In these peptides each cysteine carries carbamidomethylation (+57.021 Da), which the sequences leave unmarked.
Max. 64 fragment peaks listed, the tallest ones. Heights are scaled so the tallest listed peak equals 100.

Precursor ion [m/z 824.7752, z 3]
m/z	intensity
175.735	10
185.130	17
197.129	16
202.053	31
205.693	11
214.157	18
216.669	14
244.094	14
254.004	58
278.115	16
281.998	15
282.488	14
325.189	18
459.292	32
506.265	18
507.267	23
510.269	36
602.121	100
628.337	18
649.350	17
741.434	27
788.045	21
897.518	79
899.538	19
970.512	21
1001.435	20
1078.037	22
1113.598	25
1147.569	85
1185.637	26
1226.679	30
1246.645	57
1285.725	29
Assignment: ERITQIYNEVLESPNNIALQK
Estimated confidence: 0.90
Modifications: none
Chemical formula: C108H178N30O36
Precursor mass error: +0.7 ppm
Explained intensity: 43%
Backbone bonds with an ion: 7 of 20
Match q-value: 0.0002
Precursor neutral mass: 2471.304 Da
Fragment assignments:
b(9)	1147.569
y(8)	897.518
b(10)	1246.645
internal PNNIA	510.269
y(4)	459.292
y(11)	1226.679
b(6)	741.434
y(10)	1113.598
b(5)	628.337
internal TQIY	506.265

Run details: Sample details: organism: Helicobacter pylori. The peptides come from proteins digested with trypsin.